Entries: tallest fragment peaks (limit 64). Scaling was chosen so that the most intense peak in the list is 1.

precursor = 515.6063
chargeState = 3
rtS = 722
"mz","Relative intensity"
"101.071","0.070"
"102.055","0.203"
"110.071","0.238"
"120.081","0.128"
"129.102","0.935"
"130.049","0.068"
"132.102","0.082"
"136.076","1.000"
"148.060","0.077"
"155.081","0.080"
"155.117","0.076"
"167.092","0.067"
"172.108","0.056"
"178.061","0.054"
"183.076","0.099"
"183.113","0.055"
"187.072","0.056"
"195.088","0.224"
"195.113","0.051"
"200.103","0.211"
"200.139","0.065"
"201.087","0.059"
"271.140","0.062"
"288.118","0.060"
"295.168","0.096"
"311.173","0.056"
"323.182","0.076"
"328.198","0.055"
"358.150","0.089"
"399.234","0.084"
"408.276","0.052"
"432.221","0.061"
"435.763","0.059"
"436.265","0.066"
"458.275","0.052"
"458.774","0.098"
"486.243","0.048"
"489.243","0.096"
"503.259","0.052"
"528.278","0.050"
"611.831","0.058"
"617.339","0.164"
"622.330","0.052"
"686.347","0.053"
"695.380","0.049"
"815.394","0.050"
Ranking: {"KAQAETGEIKGHYL": "firm"}
Elemental formula: C68H109N19O22; Intensity explained: 51%; Bond coverage: 11 of 13; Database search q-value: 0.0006; Precursor neutral mass: 1543.797 Da; Stretches of unproven order: K1-A2, T6-G7
What each peak is:
ion	m/z
y1	132.10
y2	295.17
y3	432.22
y4	489.24
y5	617.34
b2	200.14
b3	328.20
b4	399.23
b5	528.28
b7	686.35
b8	815.39
b2-NH3	183.11
b3-NH3	311.17
internal AQA	271.14
internal ETG	288.12
internal KGH	323.18
internal GHY	358.15
internal IKGH	436.27
internal KGHY	486.24
Q immonium	101.07
E immonium	102.06
H immonium	110.07
Y immonium	136.08

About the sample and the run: The sample comes from Medicago x varia. The peptides were analyzed without enzymatic digestion.